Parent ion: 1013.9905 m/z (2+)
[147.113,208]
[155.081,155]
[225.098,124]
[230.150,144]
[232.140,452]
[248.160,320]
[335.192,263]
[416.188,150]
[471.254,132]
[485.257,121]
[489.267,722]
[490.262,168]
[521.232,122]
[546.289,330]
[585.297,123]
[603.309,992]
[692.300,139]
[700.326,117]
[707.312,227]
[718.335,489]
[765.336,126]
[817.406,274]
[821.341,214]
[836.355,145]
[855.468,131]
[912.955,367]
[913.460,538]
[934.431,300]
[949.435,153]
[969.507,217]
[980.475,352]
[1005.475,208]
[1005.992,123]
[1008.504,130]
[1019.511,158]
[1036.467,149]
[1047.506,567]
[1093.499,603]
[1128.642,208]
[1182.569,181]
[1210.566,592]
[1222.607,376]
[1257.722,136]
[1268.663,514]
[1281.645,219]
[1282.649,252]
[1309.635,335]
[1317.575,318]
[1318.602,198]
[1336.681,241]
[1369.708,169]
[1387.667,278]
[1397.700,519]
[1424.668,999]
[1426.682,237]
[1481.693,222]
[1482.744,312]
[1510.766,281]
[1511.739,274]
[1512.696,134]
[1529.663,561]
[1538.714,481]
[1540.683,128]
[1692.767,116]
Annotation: -
Best match: no reliable match
Precursor neutral mass: 2025.966 Da

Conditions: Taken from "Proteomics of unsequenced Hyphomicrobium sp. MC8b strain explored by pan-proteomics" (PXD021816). This one is from Hyphomicrobium sp. MC8b. Sample conditions: strain: MC8b; material: cells; medium: mineral minimal medium; time: exponential phase; genome: PRJEB40967. The sample was digested using trypsin. Acquisition was done on Q Exactive HF.